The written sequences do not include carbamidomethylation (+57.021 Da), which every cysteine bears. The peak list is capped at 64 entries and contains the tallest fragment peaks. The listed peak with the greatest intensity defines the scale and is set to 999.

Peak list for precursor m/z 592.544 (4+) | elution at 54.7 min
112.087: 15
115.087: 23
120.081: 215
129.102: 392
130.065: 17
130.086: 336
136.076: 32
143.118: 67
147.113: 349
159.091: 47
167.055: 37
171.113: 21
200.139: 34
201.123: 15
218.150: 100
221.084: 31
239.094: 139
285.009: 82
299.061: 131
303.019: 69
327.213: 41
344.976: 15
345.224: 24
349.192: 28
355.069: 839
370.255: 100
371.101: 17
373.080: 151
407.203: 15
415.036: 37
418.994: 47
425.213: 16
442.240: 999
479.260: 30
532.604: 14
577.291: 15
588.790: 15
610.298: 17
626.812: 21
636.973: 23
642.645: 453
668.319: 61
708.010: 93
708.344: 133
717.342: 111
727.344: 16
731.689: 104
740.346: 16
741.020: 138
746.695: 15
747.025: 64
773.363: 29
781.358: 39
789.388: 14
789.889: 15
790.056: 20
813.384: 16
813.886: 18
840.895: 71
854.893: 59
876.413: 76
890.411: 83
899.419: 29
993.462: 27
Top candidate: GLRDPWGRNEAWRYMGGFAK - near certain
Chemical formula: C107H155N33O27S
Monoisotopic mass: 2366.1491 Da
From protein: NADH dehydrogenase [ubiquinone] 1 beta subcomplex subunit 3 (NDUFB3, O43676)
Location: 40-59
Protein's organism: Homo sapiens
Observed mass: 2366.147 Da
Order not fixed by the main ion series: G1-L2, P5-A11, W12-R13
Explained peaks: 112.09: imm. R-NH3, 120.08: imm. F, 129.10: y1-H2O, 130.09: y1-NH3, 136.08: imm. Y, 143.12: a2, 147.11: y1, 159.09: imm. W, 171.11: b2, 200.14: y2-H2O, 201.12: y2-NH3, 218.15: y2, 327.21: b3, 425.21: b4-NH3, 442.24: b4, 479.26: y5, 577.29: internal-AWRY, 610.30: y6, 626.81: b11^2, 642.65: y16^3, 668.32: b17^3, 708.34: b6-NH3, 717.34: b18^3, 740.35: internal-PWGRNE, 741.02: b19^3, 773.36: y7, 789.39: b13-NH3^2, 789.89: b13-NH3^2 isotope, 813.38: y14-NH3^2, 813.89: y14-NH3^2 isotope, 993.46: b17-NH3^2

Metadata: Species: Homo sapiens. Conditions of this sample: material: cells; method: Q Exactive LC-MS/MS. The fragments were produced by HCD.